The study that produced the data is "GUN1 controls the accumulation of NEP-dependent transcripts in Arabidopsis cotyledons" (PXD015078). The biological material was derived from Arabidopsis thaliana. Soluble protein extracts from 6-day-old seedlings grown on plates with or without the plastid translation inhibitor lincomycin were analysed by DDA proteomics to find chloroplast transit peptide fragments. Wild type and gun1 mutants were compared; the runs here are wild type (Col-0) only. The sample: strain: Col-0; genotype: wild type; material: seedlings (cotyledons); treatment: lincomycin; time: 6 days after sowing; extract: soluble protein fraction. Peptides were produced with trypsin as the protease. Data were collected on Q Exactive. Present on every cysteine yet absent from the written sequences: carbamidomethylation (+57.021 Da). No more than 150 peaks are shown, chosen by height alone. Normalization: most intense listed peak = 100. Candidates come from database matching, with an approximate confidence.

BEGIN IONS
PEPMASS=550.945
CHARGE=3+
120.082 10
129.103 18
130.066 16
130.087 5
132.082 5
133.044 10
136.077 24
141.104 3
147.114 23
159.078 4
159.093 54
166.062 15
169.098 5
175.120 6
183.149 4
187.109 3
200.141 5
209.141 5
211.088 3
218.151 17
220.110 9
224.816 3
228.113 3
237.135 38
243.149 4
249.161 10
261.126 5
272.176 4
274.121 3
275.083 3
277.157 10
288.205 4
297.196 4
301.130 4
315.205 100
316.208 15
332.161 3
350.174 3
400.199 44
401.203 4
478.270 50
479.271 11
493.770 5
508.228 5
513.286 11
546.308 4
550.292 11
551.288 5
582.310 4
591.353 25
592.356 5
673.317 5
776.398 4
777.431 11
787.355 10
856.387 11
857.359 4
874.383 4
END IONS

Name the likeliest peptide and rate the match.
* VHYICNSWIYPAK: very high

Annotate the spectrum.
y1-H2O 129.103
y1-NH3 130.087
imm C(cam) 133.044
imm Y 136.077
PA-CO internal 141.104
y1 147.114
imm W 159.093
PA internal 169.098
y2-H2O 200.141
a2 209.141
y2 218.151
b2 237.135
YI-CO internal 249.161
YP internal 261.126
IC internal 274.121
CN internal 275.083
YI internal 277.157
y3-H2O 297.196
HY internal 301.130
y3 315.205
y3 iso1 316.208
YPA internal 332.161
b3 400.199
b3 iso1 401.203
y4 478.270
y4 iso1 479.271
b4 513.286
y5 591.353
y5 iso1 592.356
b5 673.317
y6 777.431
b6 787.355
b7-H2O 856.387
b7-NH3 857.359
b7 874.383

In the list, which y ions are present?
y1, y2, y3, y4, y5 and y6.

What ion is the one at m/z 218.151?
Ion: y2. m/z: 218.151. Corresponds to the last 2 residues (AK), charge 1+.

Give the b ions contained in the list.
b2, b3, b4, b5, b6 and b7.

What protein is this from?
Linoleate 9S-lipoxygenase 1 (LOX1, Q06327), residues 139 to 151 (other genes whose proteins hold it: 2).